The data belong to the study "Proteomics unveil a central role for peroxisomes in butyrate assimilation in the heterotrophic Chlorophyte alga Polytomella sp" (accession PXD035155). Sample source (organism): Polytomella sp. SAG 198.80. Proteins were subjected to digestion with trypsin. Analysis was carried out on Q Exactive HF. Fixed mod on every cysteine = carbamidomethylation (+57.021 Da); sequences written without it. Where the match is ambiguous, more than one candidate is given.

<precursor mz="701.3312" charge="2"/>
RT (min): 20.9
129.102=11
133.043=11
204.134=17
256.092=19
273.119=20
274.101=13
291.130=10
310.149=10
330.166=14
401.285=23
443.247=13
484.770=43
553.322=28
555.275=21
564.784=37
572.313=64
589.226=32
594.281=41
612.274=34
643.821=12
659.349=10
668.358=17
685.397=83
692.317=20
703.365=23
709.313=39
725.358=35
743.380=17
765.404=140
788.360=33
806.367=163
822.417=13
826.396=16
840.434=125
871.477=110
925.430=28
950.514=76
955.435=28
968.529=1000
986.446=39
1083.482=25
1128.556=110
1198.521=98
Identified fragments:
129.10 y1-H2O
133.04 C(cam) immonium
204.13 y2
256.09 b3-H2O
274.10 b3
484.77 y8++
553.32 PWLR internal
564.78 y9++
572.31 y5
643.82 y11++
685.40 y6
692.32 parent-H2O++
765.40 PWLRPD internal
871.48 y7
950.51 y8-H2O
968.53 y8
986.45 b8
1128.56 y9
1198.52 b10
Assignment: N(deam)GTCPWLRPDGK (99%)
Formula: C60H92N18O19S | Monoisotopic mass: 1400.6507 Da | Mass error: -2.0 ppm | Intensity explained: 71% | Protein match: S-adenosylmethionine synthase (PPAR00522_LOCUS7771, A0A7S0YBR9) | Stretches of unproven order: G2-T3, P9-D10, G11-K12